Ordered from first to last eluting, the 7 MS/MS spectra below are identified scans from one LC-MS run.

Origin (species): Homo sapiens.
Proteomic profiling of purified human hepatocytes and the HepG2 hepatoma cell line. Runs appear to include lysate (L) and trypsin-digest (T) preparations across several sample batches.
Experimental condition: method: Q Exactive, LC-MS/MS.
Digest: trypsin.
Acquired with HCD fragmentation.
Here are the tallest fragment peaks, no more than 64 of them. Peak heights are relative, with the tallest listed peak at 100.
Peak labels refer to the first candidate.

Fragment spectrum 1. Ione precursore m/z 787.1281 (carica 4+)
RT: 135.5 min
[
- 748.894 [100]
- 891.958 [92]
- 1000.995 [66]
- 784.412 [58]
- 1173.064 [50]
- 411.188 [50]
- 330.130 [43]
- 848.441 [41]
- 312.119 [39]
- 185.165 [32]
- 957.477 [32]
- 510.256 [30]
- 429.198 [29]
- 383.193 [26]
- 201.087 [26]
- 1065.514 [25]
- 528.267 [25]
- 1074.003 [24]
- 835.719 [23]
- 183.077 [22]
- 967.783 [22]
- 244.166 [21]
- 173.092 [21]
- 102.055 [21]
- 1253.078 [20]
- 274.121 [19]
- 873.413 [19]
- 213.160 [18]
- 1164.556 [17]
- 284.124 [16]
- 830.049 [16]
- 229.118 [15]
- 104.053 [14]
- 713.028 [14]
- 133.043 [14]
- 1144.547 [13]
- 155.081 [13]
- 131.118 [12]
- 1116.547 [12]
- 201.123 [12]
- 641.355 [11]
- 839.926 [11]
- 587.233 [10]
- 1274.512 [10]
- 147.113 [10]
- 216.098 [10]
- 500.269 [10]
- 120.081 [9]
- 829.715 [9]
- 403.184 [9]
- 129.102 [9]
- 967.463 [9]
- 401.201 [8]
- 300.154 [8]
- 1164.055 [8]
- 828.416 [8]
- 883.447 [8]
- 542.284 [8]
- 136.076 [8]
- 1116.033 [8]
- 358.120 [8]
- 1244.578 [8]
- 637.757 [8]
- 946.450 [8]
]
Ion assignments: y12²⁺ 748.894; y15²⁺ 891.958; y17²⁺ 1000.995; y13²⁺ 784.412; y21²⁺ 1173.064; b4-H2O 411.188; b3 330.130; y14²⁺ 848.441; b3-H2O 312.119; internal VL-CO 185.165; y16²⁺ 957.477; b5-H2O 510.256; b4 429.198; b2 201.087; y18²⁺ 1065.514; b5 528.267; y22³⁺ 835.719; b2-H2O 183.077; a2 173.092; a1 102.055; y22²⁺ 1253.078; internal LC(cam) 274.121; y23³⁺ 873.413; internal VL 213.160; y21-NH3²⁺ 1164.556; internal EV 229.118; imm(M) 104.053; imm(C(cam)) 133.043; y20²⁺ 1144.547; internal EV-CO 201.123; b6 641.355; y14-NH3²⁺ 839.926; y1 147.113; internal SQ 216.098; a5 500.269; imm(F) 120.081; y1-H2O 129.102; a4 401.201; internal AEV 300.154; y21-H2O²⁺ 1164.055; y15-NH3²⁺ 883.447; imm(Y) 136.076; y19²⁺ 1116.033
Peptide call: EAEVVLC(cam)GGTESMSQAPYC(cam)VRNVRFGTK
Confidence: very strong

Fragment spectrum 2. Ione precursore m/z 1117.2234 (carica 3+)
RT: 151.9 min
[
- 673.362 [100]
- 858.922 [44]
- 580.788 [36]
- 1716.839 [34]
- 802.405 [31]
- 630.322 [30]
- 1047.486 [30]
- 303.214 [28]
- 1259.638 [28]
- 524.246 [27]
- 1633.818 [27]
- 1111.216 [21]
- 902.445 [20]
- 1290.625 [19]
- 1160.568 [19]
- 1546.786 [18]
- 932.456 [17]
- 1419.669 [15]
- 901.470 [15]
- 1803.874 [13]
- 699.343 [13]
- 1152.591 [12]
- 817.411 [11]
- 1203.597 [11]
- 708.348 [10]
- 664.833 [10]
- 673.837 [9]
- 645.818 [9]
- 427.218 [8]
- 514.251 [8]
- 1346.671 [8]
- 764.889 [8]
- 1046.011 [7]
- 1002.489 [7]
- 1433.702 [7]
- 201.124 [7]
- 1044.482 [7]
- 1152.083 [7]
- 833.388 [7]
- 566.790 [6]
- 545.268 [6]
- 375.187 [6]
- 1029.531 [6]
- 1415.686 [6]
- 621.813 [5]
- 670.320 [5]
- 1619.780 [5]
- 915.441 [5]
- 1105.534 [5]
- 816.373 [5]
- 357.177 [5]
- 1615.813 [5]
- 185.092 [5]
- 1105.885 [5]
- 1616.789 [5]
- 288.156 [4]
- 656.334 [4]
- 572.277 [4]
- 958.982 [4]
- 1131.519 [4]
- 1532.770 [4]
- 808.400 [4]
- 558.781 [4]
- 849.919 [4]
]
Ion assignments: y6 673.362; y16²⁺ 858.922; b10²⁺ 580.788; y16 1716.839; y7 802.405; b11²⁺ 630.322; b9 1047.486; y2 303.214; b11 1259.638; b9²⁺ 524.246; b15 1633.818; prec-H2O³⁺ 1111.216; y17²⁺ 902.445; y12 1290.625; b10 1160.568; b14 1546.786; b8 932.456; y13 1419.669; y8 901.470; y17 1803.874; y22²⁺ 13C 1152.591; b15²⁺ 817.411; y11 1203.597; b13-H2O²⁺ 708.348; b12-H2O²⁺ 664.833; b12²⁺ 673.837; y12²⁺ 645.818; internal PSLE 427.218; internal PSLES 514.251; b12 1346.671; b14-H2O²⁺ 764.889; y20²⁺ 1046.011; y19²⁺ 1002.489; b13 1433.702; internal SL 201.124; y22²⁺ 1152.083; b7 833.388; internal SSLS 375.187; y9 1029.531; b13-H2O 1415.686; b11-NH3²⁺ 621.813; b6 670.320; y15 1619.780; internal QVE 357.177; b15-H2O 1615.813; internal SP 185.092; b15-NH3 1616.789; internal SSL 288.156; y6-NH3 656.334; b10-NH3²⁺ 572.277; y18²⁺ 958.982; b15-H2O²⁺ 808.400; y10²⁺ 558.781; y16-H2O²⁺ 849.919
Peptide call: EAARQNYVDLVSSLSPSLESSSQVEPGTDRK
Confidence: very strong

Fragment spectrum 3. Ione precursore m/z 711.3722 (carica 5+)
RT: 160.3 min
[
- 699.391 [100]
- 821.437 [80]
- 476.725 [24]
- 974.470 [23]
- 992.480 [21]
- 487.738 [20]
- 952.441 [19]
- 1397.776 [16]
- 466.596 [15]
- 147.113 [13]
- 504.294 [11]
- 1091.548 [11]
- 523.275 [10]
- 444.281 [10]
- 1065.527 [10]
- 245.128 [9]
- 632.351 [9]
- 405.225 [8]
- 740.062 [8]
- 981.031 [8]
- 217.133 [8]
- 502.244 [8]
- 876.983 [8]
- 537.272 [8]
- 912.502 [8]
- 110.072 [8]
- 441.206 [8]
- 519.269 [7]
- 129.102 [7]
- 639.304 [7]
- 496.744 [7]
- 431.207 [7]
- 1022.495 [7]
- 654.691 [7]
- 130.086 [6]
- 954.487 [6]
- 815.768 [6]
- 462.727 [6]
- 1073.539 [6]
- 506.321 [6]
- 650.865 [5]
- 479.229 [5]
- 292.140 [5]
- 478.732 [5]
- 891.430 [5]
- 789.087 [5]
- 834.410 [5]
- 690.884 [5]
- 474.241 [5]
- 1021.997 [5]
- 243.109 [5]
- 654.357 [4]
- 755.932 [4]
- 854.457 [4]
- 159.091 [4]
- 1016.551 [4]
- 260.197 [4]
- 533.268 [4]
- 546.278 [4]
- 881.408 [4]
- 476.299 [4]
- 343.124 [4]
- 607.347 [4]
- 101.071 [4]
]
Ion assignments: y13²⁺ 699.391; y23³⁺ 821.437; b10-H2O 974.470; b10 992.480; b10-H2O²⁺ 487.738; y13 1397.776; y13³⁺ 466.596; y1 147.113; b5 504.294; b11 1091.548; y4 444.281; internal PF 245.128; b6 632.351; b4 405.225; y21³⁺ 740.062; y19²⁺ 981.031; internal PF-CO 217.133; internal PFWA 502.244; y17²⁺ 876.983; b11-H2O²⁺ 537.272; y18²⁺ 912.502; imm(H) 110.072; y1-H2O 129.102; internal PFWAH 639.304; b10²⁺ 496.744; internal PFW 431.207; b20²⁺ 13C 1022.495; y19³⁺ 13C 654.691; y1-NH3 130.086; b11-H2O 1073.539; y9²⁺ 506.321; y12²⁺ 650.865; b3 292.140; b9 891.430; y22³⁺ 789.087; b8 834.410; y13-NH3²⁺ 690.884; b20²⁺ 1021.997; internal AGN 243.109; y19³⁺ 654.357; y14²⁺ 755.932; y24³⁺ 854.457; imm(W) 159.091; y20²⁺ 1016.551; y2 260.197; b11²⁺ 546.278; a5 476.299; y11²⁺ 607.347; imm(Q) 101.071
Peptide call: GPHLVQSDGTVPFWAHAGNAIPSSDQIRVAPSLK
Confidence: very strong

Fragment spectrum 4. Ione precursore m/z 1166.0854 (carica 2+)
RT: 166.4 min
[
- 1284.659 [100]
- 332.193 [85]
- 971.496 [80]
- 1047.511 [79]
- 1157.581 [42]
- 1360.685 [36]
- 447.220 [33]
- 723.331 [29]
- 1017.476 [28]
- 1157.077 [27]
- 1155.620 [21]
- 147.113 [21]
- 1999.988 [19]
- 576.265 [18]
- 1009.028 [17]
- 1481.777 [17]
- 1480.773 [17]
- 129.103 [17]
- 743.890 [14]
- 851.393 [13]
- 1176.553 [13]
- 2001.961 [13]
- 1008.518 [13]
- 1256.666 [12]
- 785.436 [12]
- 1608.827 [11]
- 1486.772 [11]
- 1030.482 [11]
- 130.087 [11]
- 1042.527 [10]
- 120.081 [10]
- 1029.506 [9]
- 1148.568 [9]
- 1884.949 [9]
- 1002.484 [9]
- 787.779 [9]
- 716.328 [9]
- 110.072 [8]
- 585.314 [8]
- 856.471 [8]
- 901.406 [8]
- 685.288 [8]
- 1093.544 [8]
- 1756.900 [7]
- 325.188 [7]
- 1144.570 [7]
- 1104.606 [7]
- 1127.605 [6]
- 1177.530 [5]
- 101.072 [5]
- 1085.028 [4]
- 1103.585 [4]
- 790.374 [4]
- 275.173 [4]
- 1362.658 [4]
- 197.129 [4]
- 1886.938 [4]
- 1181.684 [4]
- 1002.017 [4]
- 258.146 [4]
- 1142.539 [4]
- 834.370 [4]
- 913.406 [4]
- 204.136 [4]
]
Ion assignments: b11 1284.659; y3 332.193; b8 971.496; y9 1047.511; prec-NH3²⁺ 1157.581; y12 1360.685; y4 447.220; y6 723.331; prec-H2O²⁺ 1157.077; b10 1155.620; y1 147.113; b17 1999.988; y5 576.265; y18²⁺ 13C 1009.028; b13 13C 1481.777; b13 1480.773; y1-H2O 129.103; y7 851.393; y10 1176.553; y18²⁺ 1008.518; a11 1256.666; b6 785.436; b14 1608.827; y9-NH3 1030.482; y1-NH3 130.087; b9 1042.527; imm(F) 120.081; y9-H2O 1029.506; b16 1884.949; internal PVQFED 716.328; b4 585.314; b7 856.471; internal PVQ 325.188; imm(Q) 101.072; y2 275.173; internal PV 197.129; y2-NH3 258.146; y7-NH3 834.370
Peptide call: WERLTVADALEPVQFEDGQK
Confidence: very strong

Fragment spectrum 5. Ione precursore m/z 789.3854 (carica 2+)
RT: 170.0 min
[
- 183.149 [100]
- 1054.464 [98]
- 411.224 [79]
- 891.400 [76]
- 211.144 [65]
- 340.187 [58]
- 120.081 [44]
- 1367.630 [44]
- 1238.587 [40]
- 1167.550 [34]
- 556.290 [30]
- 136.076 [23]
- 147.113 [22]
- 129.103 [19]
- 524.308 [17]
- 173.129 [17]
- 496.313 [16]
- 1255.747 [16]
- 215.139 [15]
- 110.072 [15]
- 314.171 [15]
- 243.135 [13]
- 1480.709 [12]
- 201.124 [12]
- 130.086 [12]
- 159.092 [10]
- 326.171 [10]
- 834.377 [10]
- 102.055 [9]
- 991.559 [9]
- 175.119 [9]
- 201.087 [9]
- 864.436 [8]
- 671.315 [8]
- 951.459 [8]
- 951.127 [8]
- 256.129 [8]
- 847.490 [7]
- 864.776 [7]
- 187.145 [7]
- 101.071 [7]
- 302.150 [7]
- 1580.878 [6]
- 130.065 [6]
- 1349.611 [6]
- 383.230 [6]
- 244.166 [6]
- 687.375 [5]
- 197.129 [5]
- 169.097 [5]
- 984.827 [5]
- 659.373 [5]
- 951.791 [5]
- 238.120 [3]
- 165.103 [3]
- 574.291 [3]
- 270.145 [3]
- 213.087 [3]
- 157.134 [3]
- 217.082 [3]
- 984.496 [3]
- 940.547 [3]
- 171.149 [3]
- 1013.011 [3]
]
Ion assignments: a2 183.149; y8 1054.464; b4 411.224; y7 891.400; b2 211.144; b3 340.187; imm(F) 120.081; y11 1367.630; y10 1238.587; y9 1167.550; y4 556.290; imm(Y) 136.076; b5 524.308; a5 496.313; internal LE-CO 215.139; internal LEA 314.171; internal LE 243.135; y12 1480.709; y6 834.377; imm(E) 102.055; y1 175.119; internal EA 201.087; y5 671.315; y11-H2O 1349.611; a4 383.230; b6 687.375; a6 659.373
Peptide call: PLEALYGYDYFAR
Confidence: very strong

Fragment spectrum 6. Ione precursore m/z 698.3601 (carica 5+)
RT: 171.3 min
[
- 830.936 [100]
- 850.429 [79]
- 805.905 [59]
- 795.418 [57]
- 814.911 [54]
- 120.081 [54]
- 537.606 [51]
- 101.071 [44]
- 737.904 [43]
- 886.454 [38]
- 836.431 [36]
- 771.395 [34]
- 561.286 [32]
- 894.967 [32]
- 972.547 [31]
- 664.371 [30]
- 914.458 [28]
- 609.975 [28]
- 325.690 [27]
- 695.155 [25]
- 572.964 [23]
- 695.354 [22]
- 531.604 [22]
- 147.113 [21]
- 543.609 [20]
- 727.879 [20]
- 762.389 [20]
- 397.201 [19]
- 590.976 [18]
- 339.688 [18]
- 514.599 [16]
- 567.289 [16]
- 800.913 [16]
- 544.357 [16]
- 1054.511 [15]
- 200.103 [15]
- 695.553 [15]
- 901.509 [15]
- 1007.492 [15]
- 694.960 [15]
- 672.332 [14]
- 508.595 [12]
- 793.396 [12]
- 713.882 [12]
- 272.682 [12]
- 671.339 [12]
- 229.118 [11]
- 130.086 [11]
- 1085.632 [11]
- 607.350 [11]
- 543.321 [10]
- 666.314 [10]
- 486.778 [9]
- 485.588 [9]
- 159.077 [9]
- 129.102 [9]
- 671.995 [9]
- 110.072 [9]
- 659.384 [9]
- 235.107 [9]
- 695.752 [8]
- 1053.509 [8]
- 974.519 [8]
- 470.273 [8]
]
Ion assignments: y14²⁺ 830.936; b16²⁺ 850.429; b15-H2O²⁺ 805.905; y13²⁺ 795.418; b15²⁺ 814.911; imm(F) 120.081; imm(Q) 101.071; y12²⁺ 737.904; y15-NH3²⁺ 886.454; b14²⁺ 771.395; y15²⁺ 894.967; y8 972.547; y11²⁺ 664.371; b17²⁺ 914.458; b17³⁺ 609.975; prec-NH3⁵⁺ 13C 695.155; prec-NH3⁵⁺ 13C2 695.354; y1 147.113; b15³⁺ 543.609; b13²⁺ 727.879; b14-H2O²⁺ 762.389; b7²⁺ 397.201; b6²⁺ 339.688; b14³⁺ 514.599; b16³⁺ 567.289; y4 544.357; internal AQ 200.103; prec-NH3⁵⁺ 13C3 695.553; y7 901.509; b19²⁺ 1007.492; prec-NH3⁵⁺ 694.960; b19³⁺ 13C 672.332; b7 793.396; y4²⁺ 272.682; b12²⁺ 671.339; internal LD 229.118; y1-NH3 130.086; y9 1085.632; y10²⁺ 607.350; y9²⁺ 543.321; y8²⁺ 486.778; b13³⁺ 485.588; internal SA 159.077; y1-H2O 129.102; b19³⁺ 671.995; imm(H) 110.072; y5 659.384; b4 470.273
Peptide call: ALREAHDAFRSSLSSAQADFNQLAELDRQIK
Confidence: very strong

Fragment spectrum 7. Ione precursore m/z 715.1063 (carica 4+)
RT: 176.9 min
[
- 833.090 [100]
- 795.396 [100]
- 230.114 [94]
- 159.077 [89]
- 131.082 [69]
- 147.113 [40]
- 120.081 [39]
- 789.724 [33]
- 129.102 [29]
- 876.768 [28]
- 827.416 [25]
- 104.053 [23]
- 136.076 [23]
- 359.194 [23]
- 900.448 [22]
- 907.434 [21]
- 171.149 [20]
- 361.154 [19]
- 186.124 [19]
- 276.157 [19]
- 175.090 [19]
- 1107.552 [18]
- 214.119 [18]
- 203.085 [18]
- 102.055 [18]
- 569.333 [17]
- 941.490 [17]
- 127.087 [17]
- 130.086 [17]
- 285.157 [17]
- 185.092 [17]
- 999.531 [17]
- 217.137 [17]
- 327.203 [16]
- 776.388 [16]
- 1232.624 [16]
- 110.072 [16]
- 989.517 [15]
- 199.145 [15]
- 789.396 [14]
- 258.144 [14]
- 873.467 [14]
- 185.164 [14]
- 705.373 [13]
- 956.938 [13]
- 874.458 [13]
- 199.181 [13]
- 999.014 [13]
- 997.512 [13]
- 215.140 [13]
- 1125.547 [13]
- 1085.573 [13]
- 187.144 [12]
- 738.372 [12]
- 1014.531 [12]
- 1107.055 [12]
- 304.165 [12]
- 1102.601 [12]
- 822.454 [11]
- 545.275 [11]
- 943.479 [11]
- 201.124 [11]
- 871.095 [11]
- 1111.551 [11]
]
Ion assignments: y23³⁺ 833.090; y22³⁺ 795.396; b3 230.114; b2 159.077; a2 131.082; y1 147.113; y1-H2O 129.102; y24³⁺ 876.768; imm(M) 104.053; y25³⁺ 900.448; b4 361.154; y2 276.157; internal AM-CO 175.090; y20²⁺ 13C 1107.552; internal AM 203.085; imm(E) 102.055; y1-NH3 130.086; internal LGN 285.157; y21³⁺ 776.388; imm(H) 110.072; y2-H2O 258.144; y18²⁺ 999.014; y20³⁺ 738.372; y20²⁺ 1107.055; y15²⁺ 822.454; internal LS 201.124
Peptide call: SAAMLGNSEDHTALSRALSQLAEVEEK
Confidence: strong